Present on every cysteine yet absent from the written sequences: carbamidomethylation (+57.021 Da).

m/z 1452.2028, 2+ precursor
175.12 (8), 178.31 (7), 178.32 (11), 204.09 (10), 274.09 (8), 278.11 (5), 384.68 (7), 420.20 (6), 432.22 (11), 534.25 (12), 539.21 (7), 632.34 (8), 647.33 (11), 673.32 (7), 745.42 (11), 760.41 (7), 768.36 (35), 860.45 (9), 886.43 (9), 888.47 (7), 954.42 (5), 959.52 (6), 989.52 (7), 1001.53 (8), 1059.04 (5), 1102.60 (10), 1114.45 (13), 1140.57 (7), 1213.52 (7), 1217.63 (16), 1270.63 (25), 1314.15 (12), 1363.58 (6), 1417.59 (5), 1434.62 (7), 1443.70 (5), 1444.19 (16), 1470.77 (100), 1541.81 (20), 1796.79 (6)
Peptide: NYSPYYNTIDDLKDQ[Deamidated]IVDLTVGNNK
Estimated confidence: 0.45
Alternatives: NYSPYYN[Deamidated]TIDDLKDQIVDLTVGNNK 0.40
Localization is not certain.
Measured neutral mass: 2902.391 Da
Explained peaks under the best match:
- 1444.19: p-NH3²⁺ 13C
- 745.42: y7
- 432.22: y4
- 860.45: y8
- 1001.53: y18²⁺
- 632.34: y6
- 1213.52: b10-H2O
- 959.52: y9
- 278.11: b2
- 1443.70: p-NH3²⁺

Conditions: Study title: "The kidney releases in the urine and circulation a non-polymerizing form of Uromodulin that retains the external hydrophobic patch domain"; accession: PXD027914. Sample species: Homo sapiens. The digestion used trypsin. Frag. method: HCD.